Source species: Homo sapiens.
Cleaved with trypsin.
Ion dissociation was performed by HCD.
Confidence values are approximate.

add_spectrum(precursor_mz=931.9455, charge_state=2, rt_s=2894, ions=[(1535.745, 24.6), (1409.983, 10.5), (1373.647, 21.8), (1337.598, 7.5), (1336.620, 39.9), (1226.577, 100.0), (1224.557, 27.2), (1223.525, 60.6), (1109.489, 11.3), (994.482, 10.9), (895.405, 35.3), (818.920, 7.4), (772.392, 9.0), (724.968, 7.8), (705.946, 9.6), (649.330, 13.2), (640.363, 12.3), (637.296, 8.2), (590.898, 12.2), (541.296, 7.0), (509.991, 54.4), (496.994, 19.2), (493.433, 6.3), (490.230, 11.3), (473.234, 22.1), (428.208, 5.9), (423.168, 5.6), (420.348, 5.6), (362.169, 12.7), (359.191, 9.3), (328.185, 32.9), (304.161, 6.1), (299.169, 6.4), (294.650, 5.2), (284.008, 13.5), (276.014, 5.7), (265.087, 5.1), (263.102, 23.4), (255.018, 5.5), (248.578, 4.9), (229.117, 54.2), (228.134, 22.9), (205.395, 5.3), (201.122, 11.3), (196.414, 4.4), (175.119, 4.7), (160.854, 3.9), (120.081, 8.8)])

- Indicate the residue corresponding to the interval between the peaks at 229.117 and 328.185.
  Observed difference: 99.068. Matching residue: valine (V). Residue mass: 99.068.

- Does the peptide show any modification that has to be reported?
  No modifications to list.

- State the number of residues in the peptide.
  Residues: 16.

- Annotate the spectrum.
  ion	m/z
y1 +R	175.119
y2 +E	304.161
y5 +TML	649.330
y7 +MD	895.405
y8 +V	994.482
y9 +D	1109.489
y10 +N	1223.525
y11 +L	1336.620
b2 +VE	229.117
b3 +V	328.185
b6 +AQL	640.363
a2	201.122
int. VAQ	299.169

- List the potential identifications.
  VEVAQLNDVMDTMLER (0.90)

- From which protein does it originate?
  Axonemal dynein light chain domain-containing protein 1 (AXDND1, Q5T1B0), residues 219 to 234.

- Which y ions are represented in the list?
  y1, y2, y5, y7, y8, y9, y10 and y11.

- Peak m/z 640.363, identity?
  Peak at m/z 640.363, assigned b6: the first 6 residues (VEVAQL), charge 1+.